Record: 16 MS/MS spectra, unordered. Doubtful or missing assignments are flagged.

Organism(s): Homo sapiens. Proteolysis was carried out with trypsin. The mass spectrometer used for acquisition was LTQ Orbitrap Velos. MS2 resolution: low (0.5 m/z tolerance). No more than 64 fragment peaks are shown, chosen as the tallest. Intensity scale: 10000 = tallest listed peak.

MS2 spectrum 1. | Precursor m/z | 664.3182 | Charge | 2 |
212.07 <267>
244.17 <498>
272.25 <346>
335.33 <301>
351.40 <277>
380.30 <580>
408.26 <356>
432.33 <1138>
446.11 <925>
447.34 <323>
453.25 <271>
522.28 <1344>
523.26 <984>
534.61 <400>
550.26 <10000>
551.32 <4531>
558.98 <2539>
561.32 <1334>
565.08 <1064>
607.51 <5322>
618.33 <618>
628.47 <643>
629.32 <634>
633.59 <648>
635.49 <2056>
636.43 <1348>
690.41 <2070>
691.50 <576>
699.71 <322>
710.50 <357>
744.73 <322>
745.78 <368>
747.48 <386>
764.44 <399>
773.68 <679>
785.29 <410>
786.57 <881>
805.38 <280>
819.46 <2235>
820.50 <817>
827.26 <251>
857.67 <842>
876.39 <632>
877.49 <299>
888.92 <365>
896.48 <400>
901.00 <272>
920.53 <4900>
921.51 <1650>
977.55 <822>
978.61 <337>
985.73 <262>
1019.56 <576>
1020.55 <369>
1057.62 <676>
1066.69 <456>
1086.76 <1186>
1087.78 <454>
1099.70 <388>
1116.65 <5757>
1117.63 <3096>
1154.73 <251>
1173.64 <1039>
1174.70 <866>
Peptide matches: none found

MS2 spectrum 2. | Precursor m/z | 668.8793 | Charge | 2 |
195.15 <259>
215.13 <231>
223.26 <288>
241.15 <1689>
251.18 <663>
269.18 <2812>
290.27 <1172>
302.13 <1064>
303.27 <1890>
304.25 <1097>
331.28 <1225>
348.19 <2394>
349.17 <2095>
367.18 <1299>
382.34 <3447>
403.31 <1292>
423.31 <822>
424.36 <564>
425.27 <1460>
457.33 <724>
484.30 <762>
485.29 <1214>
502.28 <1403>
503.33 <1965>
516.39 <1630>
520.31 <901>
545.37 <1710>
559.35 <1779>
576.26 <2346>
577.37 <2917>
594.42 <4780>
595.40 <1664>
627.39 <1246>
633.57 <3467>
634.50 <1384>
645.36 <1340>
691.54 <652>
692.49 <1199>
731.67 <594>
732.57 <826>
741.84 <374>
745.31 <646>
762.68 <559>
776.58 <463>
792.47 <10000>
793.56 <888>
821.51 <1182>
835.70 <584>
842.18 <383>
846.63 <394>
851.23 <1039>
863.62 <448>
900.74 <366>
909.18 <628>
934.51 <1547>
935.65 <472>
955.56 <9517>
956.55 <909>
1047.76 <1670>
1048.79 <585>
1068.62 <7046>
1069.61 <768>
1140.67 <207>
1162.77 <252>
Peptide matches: {"[Acetyl]-LLLYFEILDR": 0.85, "none of these": 0.15}
Fragment assignments: [(792.47, "y6"), (955.56, "y7"), (1068.62, "y8"), (382.34, "b3"), (269.18, "b2"), (545.37, "b4"), (241.15, "a2"), (1047.76, "b8"), (516.39, "y4"), (934.51, "b7"), (645.36, "y5"), (403.31, "y3"), (627.39, "y5-18"), (692.49, "b5"), (821.51, "b6"), (290.27, "y2"), (956.55, "y7 M+1"), (793.56, "y6 M+1"), (1069.61, "y8 M+1"), (251.18, "b2-18"), (1048.79, "b8 M+1"), (935.65, "b7 M+1"), (1162.77, "b9")]

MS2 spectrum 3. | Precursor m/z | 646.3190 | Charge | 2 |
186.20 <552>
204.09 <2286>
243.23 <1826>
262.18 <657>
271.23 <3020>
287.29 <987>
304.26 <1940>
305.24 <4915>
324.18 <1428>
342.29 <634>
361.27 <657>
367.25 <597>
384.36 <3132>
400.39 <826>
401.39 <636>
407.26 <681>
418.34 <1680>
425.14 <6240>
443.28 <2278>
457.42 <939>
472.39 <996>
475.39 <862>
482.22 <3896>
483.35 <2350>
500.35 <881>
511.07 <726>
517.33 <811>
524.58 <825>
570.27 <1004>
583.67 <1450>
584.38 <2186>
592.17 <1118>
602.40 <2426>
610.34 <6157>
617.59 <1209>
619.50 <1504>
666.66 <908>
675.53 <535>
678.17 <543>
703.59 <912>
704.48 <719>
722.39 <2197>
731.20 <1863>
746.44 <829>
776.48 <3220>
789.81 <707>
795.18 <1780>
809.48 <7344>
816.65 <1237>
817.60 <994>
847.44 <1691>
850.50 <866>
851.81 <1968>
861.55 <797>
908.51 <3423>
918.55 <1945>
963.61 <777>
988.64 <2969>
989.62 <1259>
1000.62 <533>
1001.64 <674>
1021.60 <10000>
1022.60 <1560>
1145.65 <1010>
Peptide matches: {"[Carbamidomethyl]-NVLVSSNDC[Carbamidomethyl]VK": 0.65, "none of these": 0.35}
Fragment assignments: [(1021.60, "y9"), (809.48, "y7"), (908.51, "y8"), (384.36, "b3"), (271.23, "b2"), (483.35, "b4"), (722.39, "y6"), (243.23, "a2"), (1022.60, "y9 M+1"), (1145.65, "b10"), (570.27, "b5"), (367.25, "b3-17")]

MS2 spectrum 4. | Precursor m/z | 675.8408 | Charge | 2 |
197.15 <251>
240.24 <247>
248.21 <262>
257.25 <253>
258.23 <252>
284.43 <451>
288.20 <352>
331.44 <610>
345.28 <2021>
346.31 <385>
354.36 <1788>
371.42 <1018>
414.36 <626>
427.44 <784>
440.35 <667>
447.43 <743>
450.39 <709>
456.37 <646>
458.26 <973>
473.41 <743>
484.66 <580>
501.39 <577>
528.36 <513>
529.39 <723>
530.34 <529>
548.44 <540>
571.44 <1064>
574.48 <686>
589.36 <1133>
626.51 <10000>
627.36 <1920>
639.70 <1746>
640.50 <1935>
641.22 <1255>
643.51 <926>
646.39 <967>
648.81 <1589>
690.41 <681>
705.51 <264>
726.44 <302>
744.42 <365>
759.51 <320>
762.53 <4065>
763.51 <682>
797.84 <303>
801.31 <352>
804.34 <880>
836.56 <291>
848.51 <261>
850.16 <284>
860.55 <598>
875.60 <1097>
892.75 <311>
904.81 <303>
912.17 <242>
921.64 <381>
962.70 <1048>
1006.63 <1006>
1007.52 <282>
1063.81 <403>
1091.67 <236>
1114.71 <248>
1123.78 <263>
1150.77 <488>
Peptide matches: {"[Acetyl]-ASSTSLTSTQPTK": 0.75, "none of these": 0.25}
Fragment assignments: [(762.53, "y7"), (345.28, "y3"), (589.36, "b6"), (875.60, "y8"), (571.44, "b6-18"), (962.70, "y9"), (371.42, "b4-18"), (1006.63, "b10"), (458.26, "b5-18"), (643.51, "y6-18"), (473.41, "y4"), (574.48, "y5"), (763.51, "y7 M+1"), (690.41, "b7"), (456.37, "y4-17"), (331.44, "y6^2"), (860.55, "b9-18"), (1150.77, "y11"), (1063.81, "y10"), (744.42, "y7-18"), (288.20, "b3"), (759.51, "b8-18"), (1007.52, "b10 M+1"), (248.21, "y2")]

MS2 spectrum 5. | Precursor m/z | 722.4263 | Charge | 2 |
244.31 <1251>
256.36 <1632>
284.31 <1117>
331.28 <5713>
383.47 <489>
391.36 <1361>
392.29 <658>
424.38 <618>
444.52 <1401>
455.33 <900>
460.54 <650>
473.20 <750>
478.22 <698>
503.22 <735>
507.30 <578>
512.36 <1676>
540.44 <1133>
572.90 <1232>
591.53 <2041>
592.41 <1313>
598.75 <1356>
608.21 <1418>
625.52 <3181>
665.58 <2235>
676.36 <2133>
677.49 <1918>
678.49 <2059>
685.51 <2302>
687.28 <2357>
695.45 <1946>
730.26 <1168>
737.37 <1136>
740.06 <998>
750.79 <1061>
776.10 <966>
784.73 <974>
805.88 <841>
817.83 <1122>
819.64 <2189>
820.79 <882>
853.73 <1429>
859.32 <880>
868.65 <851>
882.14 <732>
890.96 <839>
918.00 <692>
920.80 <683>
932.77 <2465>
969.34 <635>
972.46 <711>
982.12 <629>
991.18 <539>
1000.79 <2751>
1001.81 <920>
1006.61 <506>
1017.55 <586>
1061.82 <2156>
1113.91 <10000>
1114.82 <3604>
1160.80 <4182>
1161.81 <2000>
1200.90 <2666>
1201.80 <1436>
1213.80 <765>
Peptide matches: {"[Carbamidomethyl]-IIVELVEFISPK": 0.70, "none of these": 0.30}
Fragment assignments: [(1113.91, "b9"), (331.28, "y3"), (1160.80, "y10"), (1114.82, "b9 M+1"), (625.52, "b5"), (1000.79, "b8"), (1200.90, "b10"), (932.77, "y8"), (819.64, "y7"), (1061.82, "y9"), (591.53, "y5"), (1161.81, "y10 M+1"), (512.36, "b4"), (256.36, "a2"), (1201.80, "b10 M+1"), (853.73, "b7"), (444.52, "y4"), (244.31, "y2"), (284.31, "b2"), (1001.81, "b8 M+1"), (820.79, "y7 M+1"), (383.47, "b3")]

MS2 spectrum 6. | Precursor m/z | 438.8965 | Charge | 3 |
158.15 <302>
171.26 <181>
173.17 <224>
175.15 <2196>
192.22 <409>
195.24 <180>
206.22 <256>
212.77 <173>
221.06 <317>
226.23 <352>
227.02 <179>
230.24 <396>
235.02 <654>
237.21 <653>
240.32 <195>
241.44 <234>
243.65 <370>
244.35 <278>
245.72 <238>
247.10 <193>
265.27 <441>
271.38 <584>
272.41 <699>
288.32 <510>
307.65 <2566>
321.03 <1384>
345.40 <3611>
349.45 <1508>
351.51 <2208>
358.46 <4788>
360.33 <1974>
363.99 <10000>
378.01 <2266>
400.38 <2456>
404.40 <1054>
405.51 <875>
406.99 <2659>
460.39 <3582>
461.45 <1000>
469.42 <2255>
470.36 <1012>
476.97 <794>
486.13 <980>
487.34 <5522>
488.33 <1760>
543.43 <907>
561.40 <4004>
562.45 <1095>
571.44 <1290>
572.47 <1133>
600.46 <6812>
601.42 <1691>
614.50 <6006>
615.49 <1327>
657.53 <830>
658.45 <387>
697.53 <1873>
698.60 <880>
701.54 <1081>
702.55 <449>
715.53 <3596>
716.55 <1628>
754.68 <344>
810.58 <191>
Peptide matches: {"RNESLTAT[Dehydrated]DGLR": 0.35, "none of these": 0.65}
Fragment assignments: [(600.46, "b5"), (614.50, "y6"), (487.34, "b4"), (358.46, "y7^2"), (345.40, "y3"), (715.53, "y7"), (460.39, "y4"), (307.65, "y6^2"), (400.38, "b3"), (378.01, "b7-18^2"), (469.42, "b4-18"), (351.51, "b6^2"), (175.15, "y1"), (697.53, "y7-18"), (488.33, "b4 M+1"), (601.42, "b5 M+1"), (716.55, "y7 M+1"), (349.45, "y7-18^2"), (615.49, "y6 M+1"), (701.54, "b6"), (461.45, "y4 M+1"), (486.13, "b9^2"), (543.43, "y5"), (698.60, "y7-18 M+1"), (476.97, "b9-18^2"), (272.41, "y5^2"), (288.32, "y2"), (702.55, "b6 M+1"), (158.15, "y1-17"), (244.35, "b4^2")]

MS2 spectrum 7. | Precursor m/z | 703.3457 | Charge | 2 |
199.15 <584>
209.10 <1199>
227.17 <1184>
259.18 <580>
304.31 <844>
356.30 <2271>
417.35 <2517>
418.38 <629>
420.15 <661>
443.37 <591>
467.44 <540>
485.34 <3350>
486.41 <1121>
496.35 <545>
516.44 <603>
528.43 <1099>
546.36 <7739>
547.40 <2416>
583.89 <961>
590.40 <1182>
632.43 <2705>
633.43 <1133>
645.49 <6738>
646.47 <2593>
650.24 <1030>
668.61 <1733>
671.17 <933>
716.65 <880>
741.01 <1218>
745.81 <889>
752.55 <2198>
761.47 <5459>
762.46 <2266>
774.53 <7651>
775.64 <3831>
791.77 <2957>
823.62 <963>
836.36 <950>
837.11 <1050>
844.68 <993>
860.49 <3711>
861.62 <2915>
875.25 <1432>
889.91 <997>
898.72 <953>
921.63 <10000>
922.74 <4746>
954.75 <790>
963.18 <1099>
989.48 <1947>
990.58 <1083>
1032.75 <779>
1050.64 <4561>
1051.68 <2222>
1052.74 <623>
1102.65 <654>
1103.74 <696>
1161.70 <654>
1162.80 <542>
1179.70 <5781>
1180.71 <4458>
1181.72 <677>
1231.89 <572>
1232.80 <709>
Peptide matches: {"[Acetyl]-IAEEFEVELER": 0.85, "none of these": 0.15}
Fragment assignments: [(921.63, "y7"), (546.36, "y4"), (774.53, "y6"), (645.49, "y5"), (1179.70, "y9"), (761.47, "b6"), (922.74, "y7 M+1"), (1050.64, "y8"), (1180.71, "y9 M+1"), (775.64, "y6 M+1"), (860.49, "b7"), (485.34, "b4"), (632.43, "b5"), (646.47, "y5 M+1"), (417.35, "y3"), (547.40, "y4 M+1"), (356.30, "b3"), (762.46, "b6 M+1"), (1051.68, "y8 M+1"), (989.48, "b8"), (227.17, "b2"), (590.40, "y9^2"), (633.43, "b5 M+1"), (486.41, "b4 M+1"), (528.43, "y4-18"), (990.58, "b8 M+1"), (304.31, "y2"), (1032.75, "y8-18"), (1232.80, "y10-18"), (1102.65, "b9"), (1161.70, "y9-18"), (418.38, "y3 M+1"), (199.15, "a2"), (1231.89, "b10"), (1162.80, "y9-18 M+1"), (467.44, "b4-18")]

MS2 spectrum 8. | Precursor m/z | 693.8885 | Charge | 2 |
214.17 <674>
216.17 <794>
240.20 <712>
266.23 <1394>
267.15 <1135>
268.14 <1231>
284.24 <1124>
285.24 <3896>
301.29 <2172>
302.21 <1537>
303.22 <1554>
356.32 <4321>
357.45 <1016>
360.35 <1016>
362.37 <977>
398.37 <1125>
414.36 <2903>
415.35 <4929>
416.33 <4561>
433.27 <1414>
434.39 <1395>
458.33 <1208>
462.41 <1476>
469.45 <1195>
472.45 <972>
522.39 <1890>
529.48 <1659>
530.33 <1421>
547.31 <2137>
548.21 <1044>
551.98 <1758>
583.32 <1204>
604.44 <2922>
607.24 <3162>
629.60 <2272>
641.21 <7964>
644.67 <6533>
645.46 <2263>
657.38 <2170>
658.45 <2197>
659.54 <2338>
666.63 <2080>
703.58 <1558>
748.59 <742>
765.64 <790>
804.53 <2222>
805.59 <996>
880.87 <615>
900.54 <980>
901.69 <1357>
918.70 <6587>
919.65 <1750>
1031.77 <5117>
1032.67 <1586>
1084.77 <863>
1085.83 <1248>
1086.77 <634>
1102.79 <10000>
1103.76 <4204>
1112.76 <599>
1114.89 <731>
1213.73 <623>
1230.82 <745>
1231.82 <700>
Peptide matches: {"[Carbamidomethyl]-VQALNTVNQSKK": 0.45, "none of these": 0.55}
Fragment assignments: [(1102.79, "y10"), (918.70, "y8"), (1031.77, "y9"), (356.32, "b3"), (1103.76, "y10 M+1"), (285.24, "b2"), (604.44, "y5"), (804.53, "y7"), (551.98, "y10^2"), (919.65, "y8 M+1"), (1032.67, "y9 M+1"), (703.58, "y6"), (583.32, "b5"), (469.45, "b4"), (357.45, "b3 M+1"), (805.59, "y7 M+1"), (362.37, "y3"), (472.45, "y4-18"), (1084.77, "y10-18"), (765.64, "b7-18"), (1230.82, "y11"), (1231.82, "y11 M+1"), (1213.73, "y11-17"), (1112.76, "b10")]

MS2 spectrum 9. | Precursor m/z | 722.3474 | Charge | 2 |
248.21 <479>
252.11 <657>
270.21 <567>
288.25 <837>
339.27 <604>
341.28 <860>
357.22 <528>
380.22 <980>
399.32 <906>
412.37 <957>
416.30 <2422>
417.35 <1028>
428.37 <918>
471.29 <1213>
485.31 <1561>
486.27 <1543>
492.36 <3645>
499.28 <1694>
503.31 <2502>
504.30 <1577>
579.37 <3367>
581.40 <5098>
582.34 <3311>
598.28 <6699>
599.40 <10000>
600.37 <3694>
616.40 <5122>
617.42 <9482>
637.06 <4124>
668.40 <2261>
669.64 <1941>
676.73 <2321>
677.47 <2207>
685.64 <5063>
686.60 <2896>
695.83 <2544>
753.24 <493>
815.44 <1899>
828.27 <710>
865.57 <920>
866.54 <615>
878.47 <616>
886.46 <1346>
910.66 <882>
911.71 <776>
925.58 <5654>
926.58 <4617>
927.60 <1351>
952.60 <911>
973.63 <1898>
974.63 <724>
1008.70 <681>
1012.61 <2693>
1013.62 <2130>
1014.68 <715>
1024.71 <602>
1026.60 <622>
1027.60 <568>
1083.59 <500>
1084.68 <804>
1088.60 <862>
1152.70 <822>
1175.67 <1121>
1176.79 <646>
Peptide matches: {"[Carbamidomethyl]-NPSDSAVHSPFTK": 0.80, "none of these": 0.20}
Fragment assignments: [(637.06, "y12^2"), (492.36, "y4"), (579.37, "y5"), (815.44, "y7"), (973.63, "y9"), (886.46, "y8"), (471.29, "b4"), (1175.67, "y11"), (865.57, "b8"), (952.60, "b9"), (1088.60, "y10"), (974.63, "y9 M+1"), (252.11, "b2-17"), (1176.79, "y11 M+1"), (866.54, "b8 M+1"), (339.27, "b3-17"), (248.21, "y2")]

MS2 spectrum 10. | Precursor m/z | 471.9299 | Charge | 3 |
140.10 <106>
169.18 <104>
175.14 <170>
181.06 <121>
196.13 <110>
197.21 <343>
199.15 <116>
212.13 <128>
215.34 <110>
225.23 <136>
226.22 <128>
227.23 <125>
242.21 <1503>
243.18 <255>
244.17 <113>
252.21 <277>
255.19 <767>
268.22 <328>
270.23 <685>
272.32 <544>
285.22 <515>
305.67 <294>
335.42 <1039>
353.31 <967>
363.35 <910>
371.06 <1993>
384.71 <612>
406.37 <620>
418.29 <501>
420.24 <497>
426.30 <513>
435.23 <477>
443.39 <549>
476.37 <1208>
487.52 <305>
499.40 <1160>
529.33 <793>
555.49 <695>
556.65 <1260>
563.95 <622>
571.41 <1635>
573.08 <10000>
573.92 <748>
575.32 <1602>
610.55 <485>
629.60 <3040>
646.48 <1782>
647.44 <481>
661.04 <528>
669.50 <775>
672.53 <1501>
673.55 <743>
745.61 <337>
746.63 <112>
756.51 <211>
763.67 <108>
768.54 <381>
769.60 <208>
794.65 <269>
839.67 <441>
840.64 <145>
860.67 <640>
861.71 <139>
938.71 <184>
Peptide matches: {"[Carbamidomethyl]-VIFHDVAVLTDK": 0.65, "none of these": 0.35}
Fragment assignments: [(573.08, "y10^2"), (629.60, "y11^2"), (646.48, "y6"), (575.32, "y5"), (242.21, "a2"), (476.37, "y4"), (499.40, "y9^2"), (335.42, "b5^2"), (363.35, "y3"), (669.50, "b5"), (270.23, "b2"), (860.67, "y8"), (384.71, "b6^2"), (647.44, "y6 M+1"), (839.67, "b7"), (768.54, "b6"), (745.61, "y7"), (252.21, "b2-18"), (769.60, "b6 M+1"), (840.64, "b7 M+1"), (861.71, "y8 M+1"), (746.63, "y7 M+1")]

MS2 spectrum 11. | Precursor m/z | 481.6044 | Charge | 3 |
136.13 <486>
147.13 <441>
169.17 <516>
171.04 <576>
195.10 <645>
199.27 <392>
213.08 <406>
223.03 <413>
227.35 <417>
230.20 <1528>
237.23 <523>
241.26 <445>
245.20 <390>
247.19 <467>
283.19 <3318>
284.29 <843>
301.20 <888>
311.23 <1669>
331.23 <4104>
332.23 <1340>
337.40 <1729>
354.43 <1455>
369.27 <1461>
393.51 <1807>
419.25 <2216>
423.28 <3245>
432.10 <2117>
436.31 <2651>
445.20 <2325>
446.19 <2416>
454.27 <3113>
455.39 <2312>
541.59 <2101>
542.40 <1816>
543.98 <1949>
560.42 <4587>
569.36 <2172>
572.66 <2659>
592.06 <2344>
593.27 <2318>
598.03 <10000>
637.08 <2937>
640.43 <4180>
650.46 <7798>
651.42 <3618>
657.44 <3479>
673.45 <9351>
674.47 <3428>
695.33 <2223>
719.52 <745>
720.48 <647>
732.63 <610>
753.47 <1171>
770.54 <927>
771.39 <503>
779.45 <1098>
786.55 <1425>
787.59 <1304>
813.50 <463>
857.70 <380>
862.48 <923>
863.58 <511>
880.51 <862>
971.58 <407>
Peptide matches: {"[Acetyl]-KSDVNAIIHYLK": 0.90}
Fragment assignments: [(673.45, "y5"), (560.42, "y4"), (657.44, "b6"), (674.47, "y5 M+1"), (423.28, "y3"), (454.27, "b4-18"), (637.08, "y11^2"), (569.36, "b5-17"), (337.40, "y5^2"), (230.20, "a2"), (786.55, "y6"), (770.54, "b7"), (171.04, "b1"), (771.39, "b7 M+1"), (136.13, "Y immonium"), (241.26, "b2-17"), (147.13, "y1"), (971.58, "y8"), (857.70, "y7")]

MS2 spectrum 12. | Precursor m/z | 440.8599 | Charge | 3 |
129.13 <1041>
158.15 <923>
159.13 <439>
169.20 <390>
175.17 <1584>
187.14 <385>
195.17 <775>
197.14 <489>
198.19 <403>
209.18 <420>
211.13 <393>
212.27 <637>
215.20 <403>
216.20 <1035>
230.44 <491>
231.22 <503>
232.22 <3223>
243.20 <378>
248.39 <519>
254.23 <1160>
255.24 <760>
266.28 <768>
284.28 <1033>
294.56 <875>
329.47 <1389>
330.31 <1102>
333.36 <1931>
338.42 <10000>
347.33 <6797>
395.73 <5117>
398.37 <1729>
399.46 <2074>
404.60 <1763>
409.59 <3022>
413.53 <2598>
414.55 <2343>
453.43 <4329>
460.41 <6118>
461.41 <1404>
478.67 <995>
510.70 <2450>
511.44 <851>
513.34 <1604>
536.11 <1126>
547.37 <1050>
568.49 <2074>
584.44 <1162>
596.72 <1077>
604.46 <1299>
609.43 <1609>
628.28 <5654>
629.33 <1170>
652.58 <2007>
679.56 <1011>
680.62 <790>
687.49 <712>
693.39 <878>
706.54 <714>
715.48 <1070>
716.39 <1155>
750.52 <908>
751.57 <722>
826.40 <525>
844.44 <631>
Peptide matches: {"QGDDDDSKIN[Deamidated]GR": 0.98}
Fragment assignments: [(338.42, "y6^2"), (347.33, "y3"), (460.41, "y4"), (628.28, "b6-18"), (395.73, "y7^2"), (453.43, "y8^2"), (232.22, "y2"), (510.70, "y9^2"), (568.49, "y10^2"), (398.37, "y11^3 or b4-18"), (513.34, "b5-18"), (175.17, "y1"), (461.41, "y4 M+1"), (629.33, "b6-18 M+1"), (596.72, "y11^2"), (284.28, "b3-17"), (158.15, "a2 or y1-17"), (844.44, "b8-17"), (215.20, "y2-17"), (169.20, "b2-17")]

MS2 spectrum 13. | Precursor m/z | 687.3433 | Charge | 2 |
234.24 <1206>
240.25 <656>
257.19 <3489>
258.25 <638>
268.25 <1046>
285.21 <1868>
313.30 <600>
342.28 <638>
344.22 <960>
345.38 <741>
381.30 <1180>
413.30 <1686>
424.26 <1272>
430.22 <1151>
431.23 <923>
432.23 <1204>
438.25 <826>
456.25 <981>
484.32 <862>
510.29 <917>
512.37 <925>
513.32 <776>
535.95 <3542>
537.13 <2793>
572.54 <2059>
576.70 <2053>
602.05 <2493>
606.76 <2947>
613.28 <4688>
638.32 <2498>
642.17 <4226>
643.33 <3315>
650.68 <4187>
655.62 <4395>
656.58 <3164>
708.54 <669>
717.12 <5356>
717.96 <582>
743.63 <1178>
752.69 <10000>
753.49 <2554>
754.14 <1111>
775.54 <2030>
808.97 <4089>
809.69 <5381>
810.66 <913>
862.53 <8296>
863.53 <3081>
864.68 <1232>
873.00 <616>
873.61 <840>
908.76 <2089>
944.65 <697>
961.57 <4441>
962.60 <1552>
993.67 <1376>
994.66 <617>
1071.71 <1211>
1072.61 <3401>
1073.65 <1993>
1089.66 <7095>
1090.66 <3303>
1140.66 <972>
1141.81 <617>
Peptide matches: {"[Carbamidomethyl]-NIQVSHQEFSK": 0.80, "none of these": 0.20}
Fragment assignments: [(862.53, "y7"), (1089.66, "y9"), (961.57, "y8"), (257.19, "a2"), (1090.66, "y9 M+1"), (863.53, "y7 M+1"), (638.32, "y5"), (602.05, "y10^2"), (775.54, "y6"), (285.21, "b2"), (413.30, "b3"), (962.60, "y8 M+1"), (993.67, "b8"), (1071.71, "y9-18"), (234.24, "y2"), (381.30, "y3"), (268.25, "b2-17"), (1140.66, "b9"), (512.37, "b4"), (510.29, "y4"), (484.32, "a4"), (944.65, "y8-17"), (708.54, "a6"), (994.66, "b8 M+1"), (1141.81, "b9 M+1")]

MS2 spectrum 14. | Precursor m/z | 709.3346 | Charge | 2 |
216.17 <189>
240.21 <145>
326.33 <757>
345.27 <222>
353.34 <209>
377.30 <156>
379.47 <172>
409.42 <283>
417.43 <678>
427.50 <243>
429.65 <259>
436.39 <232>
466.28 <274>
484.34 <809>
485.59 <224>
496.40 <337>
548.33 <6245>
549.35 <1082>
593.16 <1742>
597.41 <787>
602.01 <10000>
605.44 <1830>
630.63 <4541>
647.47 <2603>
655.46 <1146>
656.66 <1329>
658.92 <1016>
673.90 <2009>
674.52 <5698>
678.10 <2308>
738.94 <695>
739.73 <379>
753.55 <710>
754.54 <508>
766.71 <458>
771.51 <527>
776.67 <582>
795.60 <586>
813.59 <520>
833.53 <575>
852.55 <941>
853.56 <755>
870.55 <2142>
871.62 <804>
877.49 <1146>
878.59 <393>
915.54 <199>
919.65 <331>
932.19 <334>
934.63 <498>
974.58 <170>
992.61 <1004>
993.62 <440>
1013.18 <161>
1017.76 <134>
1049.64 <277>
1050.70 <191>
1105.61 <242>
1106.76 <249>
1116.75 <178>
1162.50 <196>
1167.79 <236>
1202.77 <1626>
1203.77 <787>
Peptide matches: no reliable match

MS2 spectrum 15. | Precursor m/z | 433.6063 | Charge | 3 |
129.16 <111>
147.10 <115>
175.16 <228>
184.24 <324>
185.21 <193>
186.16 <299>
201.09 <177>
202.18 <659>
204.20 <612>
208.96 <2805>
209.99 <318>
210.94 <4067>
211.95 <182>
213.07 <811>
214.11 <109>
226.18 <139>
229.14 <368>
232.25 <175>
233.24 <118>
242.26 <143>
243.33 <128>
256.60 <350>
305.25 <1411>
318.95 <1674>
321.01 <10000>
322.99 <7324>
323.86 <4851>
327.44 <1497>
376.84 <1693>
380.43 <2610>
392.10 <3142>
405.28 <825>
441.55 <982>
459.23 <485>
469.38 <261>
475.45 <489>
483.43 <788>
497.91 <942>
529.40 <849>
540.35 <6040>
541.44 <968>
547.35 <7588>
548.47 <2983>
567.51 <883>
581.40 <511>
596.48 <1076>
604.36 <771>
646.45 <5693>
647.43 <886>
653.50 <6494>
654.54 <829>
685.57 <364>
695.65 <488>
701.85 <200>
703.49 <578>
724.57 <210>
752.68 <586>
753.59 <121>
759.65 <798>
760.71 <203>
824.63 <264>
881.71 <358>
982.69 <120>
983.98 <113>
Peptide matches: {"[Carbamidomethyl]-KLAGILVELTGK": 0.45, "K[Carbamidomethyl]LAGILVELTGK": 0.20, "none of these": 0.35}
Same sequence; the site is what is uncertain.
Fragment assignments, taking the likeliest candidate: [(547.35, "y5"), (653.50, "b6"), (540.35, "b5"), (646.45, "y6"), (380.43, "y7^2"), (376.84, "b7^2"), (327.44, "b6^2"), (305.25, "y3"), (441.55, "b8^2"), (541.44, "b5 M+1"), (497.91, "b9^2"), (647.43, "y6 M+1"), (529.40, "y5-18"), (654.54, "b6 M+1"), (759.65, "y7"), (204.20, "y2"), (752.68, "b7"), (881.71, "b8"), (760.71, "y7 M+1"), (753.59, "b7 M+1")]

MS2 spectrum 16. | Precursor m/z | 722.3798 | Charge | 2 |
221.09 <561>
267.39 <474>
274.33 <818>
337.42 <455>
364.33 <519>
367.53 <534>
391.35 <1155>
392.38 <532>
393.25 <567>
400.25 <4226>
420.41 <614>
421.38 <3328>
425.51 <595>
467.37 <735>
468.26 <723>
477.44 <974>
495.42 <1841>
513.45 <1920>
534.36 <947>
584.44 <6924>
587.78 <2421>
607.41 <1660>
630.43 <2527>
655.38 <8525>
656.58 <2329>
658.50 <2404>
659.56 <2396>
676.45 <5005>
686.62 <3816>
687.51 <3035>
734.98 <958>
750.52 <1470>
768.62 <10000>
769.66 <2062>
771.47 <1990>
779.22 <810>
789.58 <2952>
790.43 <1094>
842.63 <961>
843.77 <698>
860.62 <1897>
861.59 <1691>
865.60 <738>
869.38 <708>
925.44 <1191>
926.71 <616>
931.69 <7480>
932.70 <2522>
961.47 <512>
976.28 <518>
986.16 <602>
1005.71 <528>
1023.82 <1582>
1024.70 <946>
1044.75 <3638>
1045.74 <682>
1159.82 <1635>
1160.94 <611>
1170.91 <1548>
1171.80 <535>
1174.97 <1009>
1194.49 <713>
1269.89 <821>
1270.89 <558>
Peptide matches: {"[Acetyl]-ELDLYLAYFVR": 0.85, "none of these": 0.15}
Fragment assignments: [(768.62, "y6"), (655.38, "y5"), (931.69, "y7"), (584.44, "y4"), (676.45, "b5"), (400.25, "b3"), (1044.75, "y8"), (421.38, "y3"), (789.58, "b6"), (932.70, "y7 M+1"), (658.50, "b5-18"), (656.58, "y5 M+1"), (769.66, "y6 M+1"), (771.47, "b6-18"), (513.45, "b4"), (860.62, "b7"), (495.42, "b4-18"), (1159.82, "y9"), (790.43, "b6 M+1"), (842.63, "b7-18"), (1269.89, "b10"), (274.33, "y2"), (1045.74, "y8 M+1"), (1160.94, "y9 M+1"), (1270.89, "b10 M+1"), (1005.71, "b8-18"), (267.39, "b2-18")]